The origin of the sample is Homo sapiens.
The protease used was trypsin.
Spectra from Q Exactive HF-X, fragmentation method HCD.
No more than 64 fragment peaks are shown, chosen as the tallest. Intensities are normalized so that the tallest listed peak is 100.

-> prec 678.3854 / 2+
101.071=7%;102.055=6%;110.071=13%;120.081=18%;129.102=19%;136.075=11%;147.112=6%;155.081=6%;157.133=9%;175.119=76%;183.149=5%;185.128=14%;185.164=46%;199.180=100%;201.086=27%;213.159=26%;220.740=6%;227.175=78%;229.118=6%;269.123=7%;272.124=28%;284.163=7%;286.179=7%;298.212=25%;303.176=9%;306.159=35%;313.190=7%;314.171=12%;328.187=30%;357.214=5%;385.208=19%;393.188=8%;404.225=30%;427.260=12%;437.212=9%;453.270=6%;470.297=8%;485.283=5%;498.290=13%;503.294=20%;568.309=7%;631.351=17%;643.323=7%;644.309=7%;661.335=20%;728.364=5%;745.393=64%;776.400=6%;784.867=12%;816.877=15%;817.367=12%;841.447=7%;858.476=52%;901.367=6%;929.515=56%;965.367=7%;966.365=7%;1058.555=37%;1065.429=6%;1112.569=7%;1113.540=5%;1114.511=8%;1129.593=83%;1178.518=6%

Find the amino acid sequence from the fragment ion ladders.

The precursor ion at m/z 678.3854 carries charge 2+, so its neutral mass is 1354.756 Da.

y series from the C-terminal end, starting value H2O + H+ (19.018):
y1 175.119: +156.101 = R
y2 303.176: +128.057 = Q
y3 404.225: +101.049 = T
y4 503.294: +99.069 = V
y5 631.351: +128.057 = Q
y6 745.393: +114.042 = N
y7 858.476: +113.083 = L/I
y8 929.515: +71.039 = A
y9 1058.555: +129.040 = E
y10 1129.593: +71.038 = A
Difference between MH+ and the last y ion: 226.17 = tentatively L/I + L/I

b series (read from the N-terminus; start 1.007, a proton):
b2 227.175: +226.168 = tentatively L/I + L/I
b3 298.212: +71.037 = A
b5 498.290: +200.078 = a gap consistent with A + E, or C + P

Combined: [226.168 Da]AEALNQVTQR. These steps give only the mass of each gap. Any L could be I.

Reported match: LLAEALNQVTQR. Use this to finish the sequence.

226.168: LL, 226.168 by calculation
Its calculated mass is 1354.757 Da, and the precursor gives 1354.756.

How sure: 0.99
What each peak is: {"175.12": "y1", "303.18": "y2", "404.23": "y3", "503.29": "y4", "631.35": "y5", "745.39": "y6", "858.48": "y7", "929.52": "y8", "1058.56": "y9", "1129.59": "y10", "227.18": "b2", "298.21": "b3", "498.29": "b5", "485.28": "y4-H2O", "728.36": "y6-NH3", "841.45": "y7-NH3", "1112.57": "y10-NH3", "199.18": "a2", "470.30": "a5", "157.13": "internal-LA-CO", "185.13": "internal-LA", "201.09": "internal-AE", "272.12": "internal-AEA", "314.17": "internal-LAE", "385.21": "internal-LAEA", "101.07": "immonium Q", "102.06": "immonium E"}